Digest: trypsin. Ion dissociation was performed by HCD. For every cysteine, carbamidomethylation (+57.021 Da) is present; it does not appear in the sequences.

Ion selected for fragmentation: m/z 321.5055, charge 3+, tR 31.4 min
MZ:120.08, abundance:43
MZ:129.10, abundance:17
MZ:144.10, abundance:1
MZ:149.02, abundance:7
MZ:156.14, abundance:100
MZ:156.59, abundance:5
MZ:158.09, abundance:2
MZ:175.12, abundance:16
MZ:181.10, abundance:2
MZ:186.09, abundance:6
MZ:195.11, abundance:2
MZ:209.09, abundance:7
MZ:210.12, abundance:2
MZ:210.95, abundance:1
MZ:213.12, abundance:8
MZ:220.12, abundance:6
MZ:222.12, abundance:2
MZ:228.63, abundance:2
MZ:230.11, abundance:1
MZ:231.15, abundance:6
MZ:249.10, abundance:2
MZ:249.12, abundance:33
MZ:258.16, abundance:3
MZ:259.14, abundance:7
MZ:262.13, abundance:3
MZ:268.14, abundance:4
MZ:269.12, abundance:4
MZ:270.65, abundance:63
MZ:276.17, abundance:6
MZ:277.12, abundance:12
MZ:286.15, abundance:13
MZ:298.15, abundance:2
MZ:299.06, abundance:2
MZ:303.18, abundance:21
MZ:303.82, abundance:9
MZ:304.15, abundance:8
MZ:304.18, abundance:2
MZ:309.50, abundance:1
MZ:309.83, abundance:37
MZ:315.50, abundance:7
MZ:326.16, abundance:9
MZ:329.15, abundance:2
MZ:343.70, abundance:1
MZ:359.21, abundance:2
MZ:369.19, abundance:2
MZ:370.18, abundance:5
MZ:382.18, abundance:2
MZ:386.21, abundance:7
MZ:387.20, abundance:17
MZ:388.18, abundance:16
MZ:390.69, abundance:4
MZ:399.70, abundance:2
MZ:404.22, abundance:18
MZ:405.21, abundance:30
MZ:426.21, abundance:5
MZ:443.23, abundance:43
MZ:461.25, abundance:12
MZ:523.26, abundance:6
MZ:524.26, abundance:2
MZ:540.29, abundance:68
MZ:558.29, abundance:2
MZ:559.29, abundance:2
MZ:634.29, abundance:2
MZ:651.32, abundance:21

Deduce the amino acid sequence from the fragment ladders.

Precursor record: m/z 321.5055 | charge 3+ | neutral mass 961.495 Da.

The y ions, taken from the C-terminus, build up from water plus a proton (19.018):
y1 175.12: +156.10 = R
y2 303.18: +128.06 = Q
y3 404.22: +101.04 = T
y4 461.25: +57.03 = G
y5 558.29: +97.04 = P
Subtracting the last y ion from MH+: 404.21 = residues left unassigned

b ladder from the N-terminus, baseline proton = 1.007:
b2 276.17: +275.16 = possibly F + K (order not shown)
b3 405.21: +129.04 = E
b5 559.29: +154.08 = possibly G + P (order not shown)
What remains between the final b ion and the whole peptide (MH+, less water)? 385.20 = residues left unassigned

Combined: <275.16>EPGTQR. These steps give only the mass of each gap.

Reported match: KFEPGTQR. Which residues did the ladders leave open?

The gap of 275.16 is KF, calculated 275.163.
The peptide's calculated mass is 961.498 Da.

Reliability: 99%
Fragment ions: 175.12 -> y(1) +R, 303.18 -> y(2) +Q, 404.22 -> y(3) +T, 461.25 -> y(4) +G, 558.29 -> y(5) +P, 276.17 -> b(2) +KF, 405.21 -> b(3) +E, 559.29 -> b(5) +PG, 158.09 -> y(1)-NH3, 286.15 -> y(2)-NH3, 386.21 -> y(3)-H2O, 443.23 -> y(4)-H2O, 222.12 -> y(4)-H2O++, 540.29 -> y(5)-H2O, 270.65 -> y(5)-H2O++, 258.16 -> b(2)-H2O, 259.14 -> b(2)-NH3, 387.20 -> b(3)-H2O, 388.18 -> b(3)-NH3, 315.50 -> prec-H2O+++, 230.11 -> int TQ, 249.12 -> int FE-CO, 277.12 -> int FE, 120.08 -> immonium F